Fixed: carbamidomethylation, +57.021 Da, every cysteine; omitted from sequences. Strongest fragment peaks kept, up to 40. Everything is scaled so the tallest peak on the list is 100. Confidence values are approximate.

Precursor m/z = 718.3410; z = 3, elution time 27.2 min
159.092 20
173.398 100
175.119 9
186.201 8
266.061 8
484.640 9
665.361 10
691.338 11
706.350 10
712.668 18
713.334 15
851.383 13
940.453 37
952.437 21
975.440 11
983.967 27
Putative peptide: WSSNQELDKLTSAM(+15.99)YHAR [probable, 90%]
Mods: oxidation on M14
Chemical formula: C92H141N27O31S
Precursor error: +0.2 ppm
Backbone bonds with an ion: 5 of 17
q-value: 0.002
Protein: Heavy metal-binding domain-containing protein (FEAC_28580, A0A0D8FQK1)
Residues: 71-88
Taxon: Ferrimicrobium acidiphilum
Measured neutral mass: 2152.001 Da
Residues the ladder does not order: S3-L10, S12-A17
Fragment matches: 175.119: y_1 +R, 851.383: y_7, 952.437: y_8 +T, 940.453: y_16^2, 983.967: y_17^2 +S, 712.668: precursor-NH3^3, 159.092: imm W

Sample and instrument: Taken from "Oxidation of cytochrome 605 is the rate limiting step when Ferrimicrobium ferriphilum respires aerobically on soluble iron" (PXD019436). Taxon: Ferrimicrobium acidiphilum DSM 19497. Experimental condition: run type: fraction series; strain: DSM 19497; material: cells; fraction: basic reverse phase fraction 10. Digest: trypsin. Which instrument and fragmentation? Orbitrap Fusion and HCD.